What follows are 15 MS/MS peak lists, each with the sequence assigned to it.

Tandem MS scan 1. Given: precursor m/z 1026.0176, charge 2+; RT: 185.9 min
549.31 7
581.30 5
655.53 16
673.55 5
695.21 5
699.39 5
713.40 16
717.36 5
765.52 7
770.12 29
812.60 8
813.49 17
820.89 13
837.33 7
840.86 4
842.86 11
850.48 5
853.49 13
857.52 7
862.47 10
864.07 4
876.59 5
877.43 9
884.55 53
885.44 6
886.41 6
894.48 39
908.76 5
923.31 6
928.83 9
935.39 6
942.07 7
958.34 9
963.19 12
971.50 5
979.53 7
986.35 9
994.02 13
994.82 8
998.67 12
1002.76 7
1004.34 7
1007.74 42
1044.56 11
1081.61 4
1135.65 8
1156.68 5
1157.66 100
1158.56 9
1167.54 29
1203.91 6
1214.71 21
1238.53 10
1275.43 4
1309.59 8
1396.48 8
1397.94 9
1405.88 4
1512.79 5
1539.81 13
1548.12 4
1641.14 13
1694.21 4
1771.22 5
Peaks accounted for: b9 at 1157.66, b7 at 884.55, y9 at 1007.74, y8 at 894.48, y10 at 1167.54, b10 at 1214.71, b6 at 813.49, b4 at 655.53, b13 at 1539.81, b8 at 1044.56, y11 at 1238.53, y8-NH3 at 877.43, b9 isotope at 1158.56, y12 at 1309.59, y7 at 837.33, b7 isotope at 885.44, y8-H2O at 876.59
First choice: [+229.1629]-QPSLSAAC[+57.0215]LGPEVTTQY, probability 95%
Theoretical neutral mass: 2050.0244 Da
Explained intensity: 52%
From protein: Acylamino-acid-releasing enzyme (Apeh, P13676)

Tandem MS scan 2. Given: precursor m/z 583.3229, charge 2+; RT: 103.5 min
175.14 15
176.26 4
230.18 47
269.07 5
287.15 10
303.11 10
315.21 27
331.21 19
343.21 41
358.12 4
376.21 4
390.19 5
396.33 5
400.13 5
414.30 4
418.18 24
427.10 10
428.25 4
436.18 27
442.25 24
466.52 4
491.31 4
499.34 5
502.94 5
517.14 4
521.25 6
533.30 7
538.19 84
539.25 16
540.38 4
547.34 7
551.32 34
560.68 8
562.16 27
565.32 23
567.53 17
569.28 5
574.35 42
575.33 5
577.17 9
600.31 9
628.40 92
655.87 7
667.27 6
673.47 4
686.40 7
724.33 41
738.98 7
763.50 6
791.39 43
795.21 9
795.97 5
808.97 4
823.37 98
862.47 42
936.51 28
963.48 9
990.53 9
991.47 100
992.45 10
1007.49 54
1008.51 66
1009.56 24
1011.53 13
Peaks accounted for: b7 at 991.47, y7 at 823.37, b4 at 628.40, y4 at 538.19, b5 at 791.39, precursor-H2O^2 at 574.35, b6 at 862.47, y6 at 724.33, b1 at 343.21, a1 at 315.21, b2 at 442.25, y4 isotope at 539.25, y1 at 175.14, y2-NH3 at 287.15, b7 isotope at 992.45, a7 at 963.48, y5 at 667.27, y4-NH3 at 521.25, a5 at 763.50, b3 at 499.34, y3-NH3 at 358.12, a2 at 414.30
First choice: [+229.1629]-IVGEYAER, probability 99%
Theoretical neutral mass: 1164.6342 Da
Explained intensity: 56%

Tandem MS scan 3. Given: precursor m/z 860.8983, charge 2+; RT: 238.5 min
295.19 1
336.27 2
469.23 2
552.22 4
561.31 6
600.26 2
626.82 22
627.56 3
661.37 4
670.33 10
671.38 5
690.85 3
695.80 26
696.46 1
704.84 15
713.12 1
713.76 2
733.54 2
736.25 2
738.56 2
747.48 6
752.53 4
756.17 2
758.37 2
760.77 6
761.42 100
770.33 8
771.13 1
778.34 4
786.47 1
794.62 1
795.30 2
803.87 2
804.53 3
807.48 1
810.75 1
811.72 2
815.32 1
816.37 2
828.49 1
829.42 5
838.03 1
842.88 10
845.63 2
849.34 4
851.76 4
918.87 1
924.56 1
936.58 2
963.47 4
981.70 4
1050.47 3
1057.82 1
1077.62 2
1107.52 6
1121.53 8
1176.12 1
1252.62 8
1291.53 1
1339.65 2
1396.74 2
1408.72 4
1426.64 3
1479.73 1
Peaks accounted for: b9 at 1252.62, b8 at 1121.53, a3 at 561.31, b5 at 849.34, b6 at 963.47, b11-H2O at 1408.72, b7 at 1050.47, b11 at 1426.64, b10 at 1339.65, y5 at 600.26, y4 at 469.23, y2 at 295.19
First choice: [+229.1629]-EDDFLNSAMSSLY, probability 90%
Theoretical neutral mass: 1719.7865 Da
Explained intensity: 14%
From protein: ADP-ribosylation factor GTPase-activating protein 1 (Arfgap1, Q62848)

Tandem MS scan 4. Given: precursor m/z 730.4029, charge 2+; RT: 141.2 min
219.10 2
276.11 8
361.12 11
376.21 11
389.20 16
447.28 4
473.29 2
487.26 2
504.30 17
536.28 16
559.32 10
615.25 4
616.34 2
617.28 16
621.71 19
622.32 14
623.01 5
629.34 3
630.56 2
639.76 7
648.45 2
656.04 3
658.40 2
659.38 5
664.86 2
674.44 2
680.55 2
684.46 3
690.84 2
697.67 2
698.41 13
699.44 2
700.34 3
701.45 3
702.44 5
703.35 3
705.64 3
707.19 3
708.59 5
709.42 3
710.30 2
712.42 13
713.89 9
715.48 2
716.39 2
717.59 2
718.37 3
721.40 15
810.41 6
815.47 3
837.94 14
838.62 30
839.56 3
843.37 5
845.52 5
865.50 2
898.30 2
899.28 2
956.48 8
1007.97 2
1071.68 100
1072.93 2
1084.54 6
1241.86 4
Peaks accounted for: y7 at 1071.68, y9^2 at 621.71, y2 at 504.30, b4 at 389.20, y7^2 at 536.28, y3 at 617.28, precursor-H2O^2 at 721.40, y4-H2O or b7-H2O at 712.42, y1 at 376.21, a4 at 361.12, b9 at 956.48, b3 at 276.11, b10 at 1084.54, b8 at 843.37, y5 at 845.52, y9 at 1241.86, b6 at 615.25, b2 at 219.10, b6 isotope at 616.34
First choice: AM[+15.9949]GLPEDLIQK[+229.1629], probability 99%
Theoretical neutral mass: 1458.7955 Da
Explained intensity: 58%
From protein: Fatty acid-binding protein, liver (Fabp1, P02692)

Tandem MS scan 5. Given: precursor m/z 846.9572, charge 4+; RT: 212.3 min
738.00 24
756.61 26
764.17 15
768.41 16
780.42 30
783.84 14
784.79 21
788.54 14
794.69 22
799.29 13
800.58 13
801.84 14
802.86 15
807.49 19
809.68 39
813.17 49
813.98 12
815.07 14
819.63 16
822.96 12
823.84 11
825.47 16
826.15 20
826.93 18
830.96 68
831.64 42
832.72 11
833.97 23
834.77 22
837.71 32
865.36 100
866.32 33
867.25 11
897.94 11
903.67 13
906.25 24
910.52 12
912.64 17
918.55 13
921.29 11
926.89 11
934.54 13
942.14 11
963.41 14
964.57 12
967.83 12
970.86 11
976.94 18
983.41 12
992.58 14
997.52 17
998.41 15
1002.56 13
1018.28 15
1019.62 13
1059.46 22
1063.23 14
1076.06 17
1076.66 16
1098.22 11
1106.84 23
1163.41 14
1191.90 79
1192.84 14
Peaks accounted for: y8 at 865.36, b19^2 at 1191.90, b11^2 at 813.17, y8 isotope at 866.32, b17^2 at 1106.84, y10 at 1059.46, y7 at 768.41, b18^2 at 1163.41, b16^2 at 1063.23, y9 at 1002.56
First choice: [+229.1629]-VGAPPLEK[+229.1629]FNIWGGSLSLGHPFGATGC[+57.0215]R as its M+1 isotope, probability 99%
Theoretical neutral mass: 3382.8014 Da
Explained intensity: 28%
From protein: Trifunctional enzyme subunit beta, mitochondrial (Hadhb, Q60587)

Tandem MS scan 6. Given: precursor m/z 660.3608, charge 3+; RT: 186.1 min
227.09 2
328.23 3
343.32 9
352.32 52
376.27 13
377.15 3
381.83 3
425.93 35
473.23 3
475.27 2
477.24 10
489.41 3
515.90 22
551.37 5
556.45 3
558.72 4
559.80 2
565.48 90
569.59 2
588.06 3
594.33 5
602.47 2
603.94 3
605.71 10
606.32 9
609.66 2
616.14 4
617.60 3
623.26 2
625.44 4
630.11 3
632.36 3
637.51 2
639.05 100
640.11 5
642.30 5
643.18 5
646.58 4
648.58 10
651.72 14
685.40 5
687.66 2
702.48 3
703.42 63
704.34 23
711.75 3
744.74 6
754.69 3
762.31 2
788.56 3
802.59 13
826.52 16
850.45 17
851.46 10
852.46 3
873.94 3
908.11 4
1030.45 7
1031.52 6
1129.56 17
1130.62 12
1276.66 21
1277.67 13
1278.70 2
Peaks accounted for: b9^2 at 639.05, b8^2 at 565.48, y4 at 703.42, y4^2 at 352.32, y5^2 at 425.93, y4 isotope at 704.34, b7^2 at 515.90, b9 at 1276.66, y5 at 850.45, b8 at 1129.56, b9 isotope at 1277.67, y1 at 376.27, b12^2 at 802.59, b8 isotope at 1130.62, y5 isotope at 851.46, y2 at 477.24, y3 at 606.32, b7 at 1030.45, b7 isotope at 1031.52, y4-H2O at 685.40, y1 isotope at 377.15, y6^2 at 475.27
First choice: [+229.1629]-TIDDLNEVFPETK[+229.1629], probability 99%
Theoretical neutral mass: 1978.0665 Da
Explained intensity: 75%
From protein: ATP synthase peripheral stalk subunit d, mitochondrial (Atp5pd, P31399)

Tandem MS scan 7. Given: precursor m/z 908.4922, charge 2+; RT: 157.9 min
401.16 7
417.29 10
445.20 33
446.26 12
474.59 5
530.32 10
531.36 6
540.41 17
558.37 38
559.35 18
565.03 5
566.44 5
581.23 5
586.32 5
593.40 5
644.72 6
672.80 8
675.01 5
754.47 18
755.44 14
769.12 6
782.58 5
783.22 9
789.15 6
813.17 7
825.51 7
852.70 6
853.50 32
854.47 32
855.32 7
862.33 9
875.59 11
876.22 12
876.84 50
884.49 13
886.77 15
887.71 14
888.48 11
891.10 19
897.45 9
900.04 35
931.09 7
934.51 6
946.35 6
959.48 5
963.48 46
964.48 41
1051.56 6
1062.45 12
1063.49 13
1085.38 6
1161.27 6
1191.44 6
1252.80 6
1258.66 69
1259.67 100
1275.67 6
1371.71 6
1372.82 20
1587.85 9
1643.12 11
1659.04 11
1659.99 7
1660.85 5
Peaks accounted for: y11 at 1258.66, y8 at 963.48, b4 at 558.37, b3 at 445.20, b7 at 853.50, b4 isotope at 559.35, b6 at 754.47, b4-H2O at 540.41, y9 at 1062.45, b3 isotope at 446.26, a3 at 417.29, a4 at 530.32, y3-NH3 at 401.16, a7 at 825.51, y8-NH3 at 946.35, y12 at 1371.71, b9 at 1051.56, y10^2 at 581.23
First choice: [+229.1629]-GGTIPVVPTAEFQDR, probability 99%
Theoretical neutral mass: 1814.9730 Da
Explained intensity: 37%
From protein: Glutamate dehydrogenase 1, mitochondrial (Glud1, P10860)

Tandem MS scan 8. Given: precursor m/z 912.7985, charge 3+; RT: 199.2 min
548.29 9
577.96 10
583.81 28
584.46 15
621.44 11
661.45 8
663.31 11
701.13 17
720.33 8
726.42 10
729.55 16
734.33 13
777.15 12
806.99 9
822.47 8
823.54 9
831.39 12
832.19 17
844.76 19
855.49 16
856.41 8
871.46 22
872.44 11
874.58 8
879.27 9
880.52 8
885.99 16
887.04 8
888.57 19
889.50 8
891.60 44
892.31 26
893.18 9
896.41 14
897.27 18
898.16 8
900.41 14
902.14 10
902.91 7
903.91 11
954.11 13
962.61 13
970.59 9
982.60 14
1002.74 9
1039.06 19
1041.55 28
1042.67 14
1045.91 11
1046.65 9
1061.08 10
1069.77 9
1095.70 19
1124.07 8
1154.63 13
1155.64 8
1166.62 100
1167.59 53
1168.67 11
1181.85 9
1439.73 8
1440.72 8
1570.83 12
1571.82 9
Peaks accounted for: y11 at 1166.62, y11 isotope at 1167.59, y11^2 at 583.81, b7 at 1041.55, y8 at 871.46, b11^2 at 729.55, b5 at 855.49, b7 isotope at 1042.67, y7 at 734.33, b8 at 1154.63, b12 at 1570.83, b12-H2O^2 at 777.15, y6 at 663.31, y8 isotope at 872.44, b4 at 726.42, y9 at 970.59, b12 isotope at 1571.82, b8 isotope at 1155.64, b5 isotope at 856.41, b11-H2O at 1439.73
First choice: [+229.1629]-YSVFEGELSDTIPVVHASIAGC[+57.0215]R, probability 90%
Theoretical neutral mass: 2735.3792 Da
Explained intensity: 42%

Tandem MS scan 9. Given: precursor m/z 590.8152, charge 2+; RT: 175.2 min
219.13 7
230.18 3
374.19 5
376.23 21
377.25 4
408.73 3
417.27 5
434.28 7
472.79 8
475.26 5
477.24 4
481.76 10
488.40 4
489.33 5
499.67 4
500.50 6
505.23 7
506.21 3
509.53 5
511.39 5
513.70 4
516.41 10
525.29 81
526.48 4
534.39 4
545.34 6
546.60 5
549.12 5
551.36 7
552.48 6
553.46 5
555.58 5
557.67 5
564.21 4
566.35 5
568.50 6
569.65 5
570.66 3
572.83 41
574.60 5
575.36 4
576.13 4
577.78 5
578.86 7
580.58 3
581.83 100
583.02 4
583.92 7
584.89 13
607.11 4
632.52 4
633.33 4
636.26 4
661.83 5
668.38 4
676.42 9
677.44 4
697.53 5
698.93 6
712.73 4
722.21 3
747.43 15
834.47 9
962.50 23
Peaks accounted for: precursor-H2O^2 at 581.83, b7 at 962.50, b5 at 747.43, b4 at 676.42, b6 at 834.47, y5 at 505.23, y4 at 434.28, y2 at 219.13, b3 at 545.34, b4 isotope at 677.44, y6 at 636.26, y5 isotope at 506.21
First choice: [+229.1629]-AIMMASQSL, probability 99%
Theoretical neutral mass: 1179.6195 Da
Explained intensity: 33%
From protein: Acetyl-CoA acetyltransferase, mitochondrial (Acat1, P17764)

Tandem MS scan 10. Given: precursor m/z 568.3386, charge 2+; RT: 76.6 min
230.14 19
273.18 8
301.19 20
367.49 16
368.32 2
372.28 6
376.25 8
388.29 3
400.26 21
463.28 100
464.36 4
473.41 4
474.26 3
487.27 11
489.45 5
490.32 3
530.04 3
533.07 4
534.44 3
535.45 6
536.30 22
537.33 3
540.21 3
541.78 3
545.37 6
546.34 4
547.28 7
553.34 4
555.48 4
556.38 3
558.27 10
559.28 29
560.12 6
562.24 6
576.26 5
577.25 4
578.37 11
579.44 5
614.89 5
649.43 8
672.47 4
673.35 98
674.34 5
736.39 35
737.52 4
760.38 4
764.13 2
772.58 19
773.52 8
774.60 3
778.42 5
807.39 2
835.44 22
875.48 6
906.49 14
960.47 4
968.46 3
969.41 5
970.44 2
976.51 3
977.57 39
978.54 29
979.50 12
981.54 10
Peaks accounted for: y2 at 463.28, b5 at 673.35, y5 at 736.39, precursor-H2O^2 at 559.28, y6 at 835.44, b2 at 400.26, b1 at 301.19, y3 at 578.37, b3 at 487.27, b4 at 558.27, a1 at 273.18, y4 at 649.43, y1 at 376.25, a2 at 372.28, b5 isotope at 674.34, y3 isotope at 579.44, b6 at 760.38, y5 isotope at 737.52, y2 isotope at 464.36
First choice: [+229.1629]-AVSADSK[+229.1629], probability 99%
Theoretical neutral mass: 1134.6650 Da
Explained intensity: 56%
From protein: Mitochondrial-processing peptidase subunit alpha (Pmpca, P20069)

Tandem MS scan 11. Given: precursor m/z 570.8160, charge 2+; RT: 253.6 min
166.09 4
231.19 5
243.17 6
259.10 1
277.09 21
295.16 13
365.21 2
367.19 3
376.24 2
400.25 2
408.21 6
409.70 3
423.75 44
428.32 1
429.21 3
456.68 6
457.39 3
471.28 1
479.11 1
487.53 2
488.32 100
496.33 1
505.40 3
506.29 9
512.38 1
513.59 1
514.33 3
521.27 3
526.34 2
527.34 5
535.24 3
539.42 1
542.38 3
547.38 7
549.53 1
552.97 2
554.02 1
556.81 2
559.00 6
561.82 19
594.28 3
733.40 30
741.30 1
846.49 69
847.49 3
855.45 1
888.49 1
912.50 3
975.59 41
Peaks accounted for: b5 at 846.49, b6 at 975.59, b4 at 733.40, y2-H2O at 277.09, precursor-H2O^2 at 561.82, y2 at 295.16, b3 at 547.38, y3 at 408.21, y1 at 166.09, b5 isotope at 847.49, y4 at 594.28
First choice: [+229.1629]-AVFWIEF, probability 99%
Theoretical neutral mass: 1139.6218 Da
Explained intensity: 48%

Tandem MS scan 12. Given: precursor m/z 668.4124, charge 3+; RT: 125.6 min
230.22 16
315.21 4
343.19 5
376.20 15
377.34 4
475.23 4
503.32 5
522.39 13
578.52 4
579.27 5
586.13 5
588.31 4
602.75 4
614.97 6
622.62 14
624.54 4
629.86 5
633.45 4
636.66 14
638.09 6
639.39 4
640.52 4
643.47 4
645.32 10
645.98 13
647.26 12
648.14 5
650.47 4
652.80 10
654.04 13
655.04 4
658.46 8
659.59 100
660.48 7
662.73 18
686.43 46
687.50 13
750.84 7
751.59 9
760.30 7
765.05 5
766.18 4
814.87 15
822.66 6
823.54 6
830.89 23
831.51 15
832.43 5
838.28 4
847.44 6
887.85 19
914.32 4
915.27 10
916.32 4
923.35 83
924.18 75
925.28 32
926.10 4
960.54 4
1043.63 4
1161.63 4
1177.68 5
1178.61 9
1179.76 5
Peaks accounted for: b8^2 at 659.59, y4 at 686.43, y11^2 at 830.89, precursor-H2O^3 at 662.73, y1 at 376.20, b11^2 at 814.87, y7^2 at 622.62, y5^2 at 522.39, y4 isotope at 687.50, b5 at 760.30, b6 at 847.44, b10^2 at 765.05, b2 at 503.32, b1 at 343.19, b7 at 960.54, y1 isotope at 377.34, a1 at 315.21, y5 at 1043.63
First choice: [+229.1629]-LC[+57.0215]GTVSIK[+229.1629]PNVK[+229.1629], probability 99%
Theoretical neutral mass: 2002.2218 Da
Explained intensity: 38%
From protein: Flavin-containing monooxygenase 3 (Fmo3, Q9EQ76)

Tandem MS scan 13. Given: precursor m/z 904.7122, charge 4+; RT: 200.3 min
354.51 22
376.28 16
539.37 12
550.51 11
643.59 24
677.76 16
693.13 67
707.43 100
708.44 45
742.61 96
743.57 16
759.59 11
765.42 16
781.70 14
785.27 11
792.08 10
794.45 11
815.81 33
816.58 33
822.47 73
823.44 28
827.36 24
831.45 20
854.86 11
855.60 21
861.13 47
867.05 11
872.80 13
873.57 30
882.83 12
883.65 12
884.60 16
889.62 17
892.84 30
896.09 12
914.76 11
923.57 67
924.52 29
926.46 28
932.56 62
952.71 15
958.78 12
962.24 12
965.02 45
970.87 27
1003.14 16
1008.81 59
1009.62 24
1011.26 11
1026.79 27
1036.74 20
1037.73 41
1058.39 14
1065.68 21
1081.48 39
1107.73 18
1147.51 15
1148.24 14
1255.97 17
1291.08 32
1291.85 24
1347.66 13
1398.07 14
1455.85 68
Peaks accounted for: y4 at 707.43, b13^2 at 742.61, y5 at 822.47, b12^2 at 693.13, y6 or b16^2 at 923.57, b18^2 at 1008.81, y4 isotope at 708.44, b9-H2O at 1081.48, b14^2 at 815.81, b24^2 at 1291.08, y5 isotope at 823.44, b11^2 at 643.59, y4^2 at 354.51, b20^2 at 1065.68, y7 at 1036.74, y8 at 1107.73, y1 at 376.28, b21^2 at 1147.51, b26^2 at 1398.07, b25^2 at 1347.66, y2 at 539.37, b9^2 at 550.51
First choice: [+229.1629]-SFGHPSSVAGEVVFNTGLGGYSEALTDPAYK[+229.1629], probability 99%
Theoretical neutral mass: 3614.8299 Da
Explained intensity: 48%
From protein: Carbamoyl-phosphate synthase [ammonia], mitochondrial (Cps1, P07756)

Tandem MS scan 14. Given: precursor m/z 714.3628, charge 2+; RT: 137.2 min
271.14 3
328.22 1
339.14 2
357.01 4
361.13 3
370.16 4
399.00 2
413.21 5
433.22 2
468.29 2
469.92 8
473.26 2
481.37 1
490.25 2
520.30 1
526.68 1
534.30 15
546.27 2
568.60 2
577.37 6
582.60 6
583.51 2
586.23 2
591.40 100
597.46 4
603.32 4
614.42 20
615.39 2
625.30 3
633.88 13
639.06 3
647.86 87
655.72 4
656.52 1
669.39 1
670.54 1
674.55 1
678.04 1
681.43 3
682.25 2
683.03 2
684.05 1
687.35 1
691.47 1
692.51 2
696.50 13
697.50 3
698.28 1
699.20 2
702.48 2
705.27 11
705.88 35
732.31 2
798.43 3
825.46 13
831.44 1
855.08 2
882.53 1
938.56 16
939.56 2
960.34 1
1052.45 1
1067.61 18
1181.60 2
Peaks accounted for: b8^2 at 591.40, b9^2 at 647.86, b7 at 1067.61, b6 at 938.56, b7^2 at 534.30, b5 at 825.46, precursor-H2O^2 at 705.27, b6^2 at 469.92, b5^2 at 413.21, y5 at 603.32, b3 at 597.46, y3 at 361.13, b8 at 1181.60, b6 isotope at 939.56
First choice: [+229.1629]-THEDILENLD, probability 99%
Theoretical neutral mass: 1426.7143 Da
Explained intensity: 62%
From protein: 3-mercaptopyruvate sulfurtransferase (Mpst, P97532)

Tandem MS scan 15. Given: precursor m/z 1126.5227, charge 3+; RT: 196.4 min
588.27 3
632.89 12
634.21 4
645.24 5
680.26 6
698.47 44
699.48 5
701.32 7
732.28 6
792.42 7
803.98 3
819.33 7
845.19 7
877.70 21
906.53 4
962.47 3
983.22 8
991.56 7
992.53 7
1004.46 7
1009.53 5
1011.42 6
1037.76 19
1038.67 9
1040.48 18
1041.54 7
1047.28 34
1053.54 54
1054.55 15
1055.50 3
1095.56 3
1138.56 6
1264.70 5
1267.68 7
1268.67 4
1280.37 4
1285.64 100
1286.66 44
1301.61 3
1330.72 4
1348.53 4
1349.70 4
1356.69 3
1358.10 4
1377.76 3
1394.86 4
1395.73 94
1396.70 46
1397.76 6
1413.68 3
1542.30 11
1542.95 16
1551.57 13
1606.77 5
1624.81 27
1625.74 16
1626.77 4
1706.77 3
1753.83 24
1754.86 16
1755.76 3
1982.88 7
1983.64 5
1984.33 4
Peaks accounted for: y14 at 1285.64, b30^2 or b12 at 1395.73, b8 at 1053.54, y14 isotope at 1286.66, b21^2 at 1047.28, y19 at 1624.81, b16 at 1753.83, b16^2 or y20-H2O^2 at 877.70, y19 isotope at 1625.74, b16 isotope at 1754.86, b8 isotope at 1054.55, b33^2 at 1551.57, b11^2 at 632.89, b33-H2O^2 at 1542.30, b19^2 at 983.22, y11 at 1004.46, b5 at 792.42, y8 at 819.33, y23 at 1982.88, y14-H2O at 1267.68, y7 at 732.28, b20^2 at 1011.42, y6 at 645.24, b11 at 1264.70, b7 at 906.53, b29-H2O^2 at 1358.10, y14-H2O isotope at 1268.67, y5 at 588.27, b22^2 at 1095.56, y16 at 1413.68, y15 at 1356.69, b12-H2O at 1377.76
First choice: [+229.1629]-LYQSAGGM[+15.9949]PGGMPGGFPGGGAPPSGGASSGPTIEE, probability 85%; or [+229.1629]-LYQSAGGMP[+15.9949]GGMPGGFPGGGAPPSGGASSGPTIEE, probability 5%
Same sequence; the site is what is uncertain.
Theoretical neutral mass: 3376.5543 Da
Explained intensity: 68%

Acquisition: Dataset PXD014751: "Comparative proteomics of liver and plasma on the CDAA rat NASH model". Source species: Rattus norvegicus. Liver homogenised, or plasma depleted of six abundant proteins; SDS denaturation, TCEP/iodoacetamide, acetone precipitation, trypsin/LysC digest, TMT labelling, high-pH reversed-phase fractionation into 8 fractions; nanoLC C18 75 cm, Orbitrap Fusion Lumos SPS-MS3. The sample: strain: Han Wistar (RjHan:WI); time: 12 weeks on diet; diet: CDAA and CSAA animals mixed in one TMT plex. Protease for the digest: trypsin. Acquisition details: instrument Orbitrap Fusion Lumos, fragmentation CID. The fragment scans are low resolution (about ±0.5 m/z).